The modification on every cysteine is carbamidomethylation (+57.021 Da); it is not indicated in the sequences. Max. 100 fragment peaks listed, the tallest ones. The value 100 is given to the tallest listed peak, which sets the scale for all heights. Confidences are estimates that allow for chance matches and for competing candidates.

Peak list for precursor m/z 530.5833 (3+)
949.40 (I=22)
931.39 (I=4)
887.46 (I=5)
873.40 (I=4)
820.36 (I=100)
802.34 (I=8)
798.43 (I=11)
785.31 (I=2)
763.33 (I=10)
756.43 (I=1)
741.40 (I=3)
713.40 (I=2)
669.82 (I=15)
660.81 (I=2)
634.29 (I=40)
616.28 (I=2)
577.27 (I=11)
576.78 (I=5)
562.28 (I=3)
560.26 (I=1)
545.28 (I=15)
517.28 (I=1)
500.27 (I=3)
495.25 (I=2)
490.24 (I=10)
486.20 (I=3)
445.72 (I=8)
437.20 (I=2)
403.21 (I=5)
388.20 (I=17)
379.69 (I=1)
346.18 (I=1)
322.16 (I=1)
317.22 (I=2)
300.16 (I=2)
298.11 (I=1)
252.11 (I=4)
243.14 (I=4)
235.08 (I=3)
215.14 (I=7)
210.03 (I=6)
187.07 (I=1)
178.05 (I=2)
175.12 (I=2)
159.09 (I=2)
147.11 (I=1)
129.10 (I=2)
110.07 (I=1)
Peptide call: NHWYVN[+0.9840]GRHYSR, 99%
Chemical formula: C71H96N24O19; Precursor error: -0.2 ppm; Share of listed intensity explained: 19%; Cleavages seen: 7 of 11; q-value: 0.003; Species: Chlamydomonas reinhardtii; Observed mass: 1588.728 Da; Residues whose order the peaks leave open: N1-H2, G7-R8, H9-S11
Assignments:
110.07: H immonium
175.12: y1+
235.08: b2-NH3+
252.11: b2+
379.69: y6-NH3++
388.20: y6++
445.72: y7++
495.25: y8++
562.28: y4+
576.78: y9++
660.81: y10-H2O++
669.82: y10++
873.40: y7-NH3+

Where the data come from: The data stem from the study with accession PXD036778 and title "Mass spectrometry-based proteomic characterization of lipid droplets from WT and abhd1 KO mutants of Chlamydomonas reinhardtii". Taxonomy: Chlamydomonas reinhardtii. Lipid droplets isolated by sucrose gradient flotation from French-press lysed N-starved cells, detergent and salt washed, trypsin digested, nanoLC-MS/MS on Q Exactive HF, label-free. Experimental condition: material: isolated lipid droplets; treatment: nitrogen starvation; genotype: abhd1-2 knockout. Proteins were subjected to digestion with trypsin. MS/MS acquired on Q Exactive HF.